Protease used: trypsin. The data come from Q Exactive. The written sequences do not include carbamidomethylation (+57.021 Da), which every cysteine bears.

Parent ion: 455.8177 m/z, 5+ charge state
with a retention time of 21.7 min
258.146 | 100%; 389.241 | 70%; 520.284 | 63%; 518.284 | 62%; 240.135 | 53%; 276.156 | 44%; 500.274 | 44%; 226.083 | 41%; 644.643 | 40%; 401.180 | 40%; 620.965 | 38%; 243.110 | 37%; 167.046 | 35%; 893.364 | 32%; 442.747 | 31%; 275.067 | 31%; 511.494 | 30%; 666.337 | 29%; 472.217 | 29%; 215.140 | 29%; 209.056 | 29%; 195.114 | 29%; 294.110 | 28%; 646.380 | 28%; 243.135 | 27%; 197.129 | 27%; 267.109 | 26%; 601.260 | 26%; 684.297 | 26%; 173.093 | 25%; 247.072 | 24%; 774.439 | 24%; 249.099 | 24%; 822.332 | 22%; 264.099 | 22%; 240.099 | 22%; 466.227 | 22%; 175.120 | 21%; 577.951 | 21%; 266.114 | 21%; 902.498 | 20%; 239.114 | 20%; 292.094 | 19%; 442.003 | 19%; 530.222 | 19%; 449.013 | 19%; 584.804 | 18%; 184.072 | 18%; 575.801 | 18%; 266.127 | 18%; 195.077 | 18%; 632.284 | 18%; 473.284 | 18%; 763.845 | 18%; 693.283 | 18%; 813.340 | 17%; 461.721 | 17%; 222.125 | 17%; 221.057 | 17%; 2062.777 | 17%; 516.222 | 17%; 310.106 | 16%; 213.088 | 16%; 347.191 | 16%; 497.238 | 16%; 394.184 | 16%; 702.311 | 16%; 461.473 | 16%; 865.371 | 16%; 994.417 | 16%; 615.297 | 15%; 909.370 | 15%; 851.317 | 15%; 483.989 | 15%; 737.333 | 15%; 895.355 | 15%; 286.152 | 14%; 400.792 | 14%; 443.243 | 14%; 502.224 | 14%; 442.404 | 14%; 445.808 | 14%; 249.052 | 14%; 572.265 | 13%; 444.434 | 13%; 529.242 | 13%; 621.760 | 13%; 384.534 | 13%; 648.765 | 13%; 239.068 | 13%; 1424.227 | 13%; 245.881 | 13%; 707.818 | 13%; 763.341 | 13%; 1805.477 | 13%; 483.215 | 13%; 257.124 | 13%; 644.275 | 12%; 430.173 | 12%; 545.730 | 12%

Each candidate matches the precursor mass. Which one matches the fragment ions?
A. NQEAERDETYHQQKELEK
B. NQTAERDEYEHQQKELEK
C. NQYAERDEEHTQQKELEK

NQTAERDEYEHQQKELEK, option B. Ion matches (b and y): 9 for A, 14 for B and 7 for C.

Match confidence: 0.99
Labelled peaks:
mz,ion
258.146,y(2)-H2O
389.241,y(3)
520.284,y(8)^2+
518.284,y(4)
276.156,y(2)
500.274,y(4)-H2O
226.083,b(2)-NH3
644.643,y(15)^3+
401.180,internal-ERD
620.965,y(14)^3+
243.110,b(2)
442.747,y(7)-H2O^2+
666.337,y(10)^2+
472.217,internal-AERD
646.380,y(5)
774.439,y(6)
577.951,y(13)^3+
902.498,y(7)
530.222,internal-ERDE
584.804,y(9)^2+
575.801,y(9)-H2O^2+
347.191,y(8)^3+
394.184,internal-HQQ
443.243,y(7)-NH3^2+
430.173,internal-YEH
545.730,b(9)-NH3^2+